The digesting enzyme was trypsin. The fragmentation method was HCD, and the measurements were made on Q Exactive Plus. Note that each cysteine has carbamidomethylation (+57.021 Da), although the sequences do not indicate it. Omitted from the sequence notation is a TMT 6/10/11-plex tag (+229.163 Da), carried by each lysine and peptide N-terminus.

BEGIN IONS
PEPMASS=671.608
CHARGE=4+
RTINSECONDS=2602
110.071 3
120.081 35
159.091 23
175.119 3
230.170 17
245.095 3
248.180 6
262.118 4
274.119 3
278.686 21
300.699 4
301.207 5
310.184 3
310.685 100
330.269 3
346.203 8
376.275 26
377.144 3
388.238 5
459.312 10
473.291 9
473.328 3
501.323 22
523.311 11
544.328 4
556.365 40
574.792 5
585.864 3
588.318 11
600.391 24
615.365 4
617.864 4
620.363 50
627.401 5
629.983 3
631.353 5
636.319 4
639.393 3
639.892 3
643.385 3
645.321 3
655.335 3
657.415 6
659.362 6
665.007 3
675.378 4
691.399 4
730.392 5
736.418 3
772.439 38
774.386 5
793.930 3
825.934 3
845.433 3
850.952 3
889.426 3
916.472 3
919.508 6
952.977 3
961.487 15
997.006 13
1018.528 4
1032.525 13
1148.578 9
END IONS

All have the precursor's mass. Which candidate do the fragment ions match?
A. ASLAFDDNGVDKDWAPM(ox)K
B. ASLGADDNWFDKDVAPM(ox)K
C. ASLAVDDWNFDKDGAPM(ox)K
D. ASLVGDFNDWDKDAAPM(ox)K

Candidate D, ASLVGDFNDWDKDAAPM(ox)K. Matched b and y ions: 13 for A, 12 for B, 12 for C and 20 for D.

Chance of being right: 99%
Fragment assignments: {"Imm-F": 120.081, "Imm-W": 159.091, "whole tag": 230.170, "int. PM(ox)": 245.095, "int. FN": 262.118, "y3-CH4SO++": 278.686, "b1": 301.207, "y3++": 310.685, "y4++": 346.203, "y1": 376.275, "int. DFN": 377.144, "b2": 388.238, "y2-CH4SO": 459.312, "int. DK": 473.291, "a3": 473.328, "b3": 501.323, "y2": 523.311, "int. KDA": 544.328, "y3-CH4SO": 556.365, "y7-CH4SO++": 585.864, "int. DKD": 588.318, "b4": 600.391, "int. KDAA": 615.365, "y7++": 617.864, "y3": 620.363, "y4-CH4SO": 627.401, "b5": 657.415, "y8++": 675.378, "y4": 691.399, "b6": 772.439, "y10-CH4SO++": 793.930, "y10++": 825.934, "b7": 919.508, "b13-NH3++": 952.977, "b13++": 961.487, "b14++": 997.006, "b15++": 1032.525, "b9": 1148.578}